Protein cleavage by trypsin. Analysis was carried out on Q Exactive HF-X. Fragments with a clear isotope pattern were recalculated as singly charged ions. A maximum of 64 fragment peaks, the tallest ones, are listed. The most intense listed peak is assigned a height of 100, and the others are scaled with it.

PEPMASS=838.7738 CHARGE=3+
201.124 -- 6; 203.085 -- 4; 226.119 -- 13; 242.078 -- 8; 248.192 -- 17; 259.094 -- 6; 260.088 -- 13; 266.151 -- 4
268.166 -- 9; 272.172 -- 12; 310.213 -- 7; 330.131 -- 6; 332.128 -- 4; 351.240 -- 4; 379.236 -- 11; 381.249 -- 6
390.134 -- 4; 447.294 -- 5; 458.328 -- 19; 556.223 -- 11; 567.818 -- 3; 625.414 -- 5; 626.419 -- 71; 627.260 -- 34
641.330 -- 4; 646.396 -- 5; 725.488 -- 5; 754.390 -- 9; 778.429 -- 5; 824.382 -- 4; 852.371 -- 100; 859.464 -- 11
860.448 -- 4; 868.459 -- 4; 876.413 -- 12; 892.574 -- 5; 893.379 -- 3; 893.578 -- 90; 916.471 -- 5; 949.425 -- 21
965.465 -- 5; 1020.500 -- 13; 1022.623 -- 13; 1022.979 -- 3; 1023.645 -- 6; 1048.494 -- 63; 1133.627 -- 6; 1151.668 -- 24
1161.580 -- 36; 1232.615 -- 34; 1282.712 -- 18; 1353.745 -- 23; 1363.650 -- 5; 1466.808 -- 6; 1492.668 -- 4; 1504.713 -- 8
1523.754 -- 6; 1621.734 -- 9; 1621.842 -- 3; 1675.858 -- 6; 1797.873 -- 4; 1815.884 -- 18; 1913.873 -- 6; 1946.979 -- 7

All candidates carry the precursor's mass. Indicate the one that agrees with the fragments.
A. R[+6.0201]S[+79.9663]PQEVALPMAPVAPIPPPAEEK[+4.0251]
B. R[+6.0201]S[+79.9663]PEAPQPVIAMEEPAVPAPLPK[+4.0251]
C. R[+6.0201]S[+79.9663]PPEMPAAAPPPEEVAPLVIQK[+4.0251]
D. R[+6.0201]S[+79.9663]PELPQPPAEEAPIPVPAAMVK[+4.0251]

B. Matched fragment ions of the b and y series: 3 for A, 20 for B, 2 for C and 3 for D.

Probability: 99%
Fragment assignments: 203.085 (internal-AM), 226.119 (internal-PQ), 248.192 (y2), 259.094 (internal-EE), 266.151 (internal-PAP), 268.166 (internal-PAV), 310.213 (internal-PVI), 330.131 (b2), 332.128 (internal-AME), 379.236 (internal-PAPL), 381.249 (internal-PVIA), 390.134 (internal-MEE), 447.294 (y9++), 458.328 (y4), 556.223 (b4), 567.818 (b11-H3PO4++), 626.419 (y6), 627.260 (b5), 641.330 (internal-PVIAME), 725.488 (y7), 754.390 (b7-H3PO4), 824.382 (a7), 852.371 (b7), 893.578 (y9), 949.425 (b8), 1020.500 (a9), 1022.623 (y10), 1048.494 (b9), 1151.668 (y11), 1161.580 (b10), 1232.615 (b11), 1282.712 (y12), 1353.745 (y13), 1363.650 (b12), 1523.754 (b14-H3PO4), 1621.734 (b14)